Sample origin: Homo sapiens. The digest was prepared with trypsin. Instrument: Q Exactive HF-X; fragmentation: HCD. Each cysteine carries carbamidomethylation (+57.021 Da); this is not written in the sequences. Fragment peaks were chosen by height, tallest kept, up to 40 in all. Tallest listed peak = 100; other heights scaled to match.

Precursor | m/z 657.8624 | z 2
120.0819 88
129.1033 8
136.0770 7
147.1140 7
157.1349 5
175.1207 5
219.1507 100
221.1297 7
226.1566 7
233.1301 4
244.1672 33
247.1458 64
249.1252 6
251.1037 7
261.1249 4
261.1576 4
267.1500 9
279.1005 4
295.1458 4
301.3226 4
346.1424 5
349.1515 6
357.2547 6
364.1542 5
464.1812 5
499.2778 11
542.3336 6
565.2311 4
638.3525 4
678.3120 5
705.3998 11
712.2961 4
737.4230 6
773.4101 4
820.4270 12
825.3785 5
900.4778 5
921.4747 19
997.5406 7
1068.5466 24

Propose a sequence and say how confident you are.
FVAPYVTYLNK
Est. probability: 99%

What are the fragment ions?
{"imm F": 120.0819, "y(1)-H2O": 129.1033, "imm Y": 136.0770, "y(1)": 147.1140, "a(2)": 219.1507, "int PY-CO": 233.1301, "b(2)": 247.1458, "int PY": 261.1249, "y(2)": 261.1576, "y(8)++": 499.2778, "y(5)": 638.3525, "y(6)": 737.4230, "y(8)": 997.5406}
Probably co-isolated: VFFTDYGQIPK (2+, m/z 657.84): y(2) 244.1672, y(3) 357.2547, y(5) 542.3336, y(6) 705.3998, y(7) 820.4270, y(8) 921.4747, y(9) 1068.5466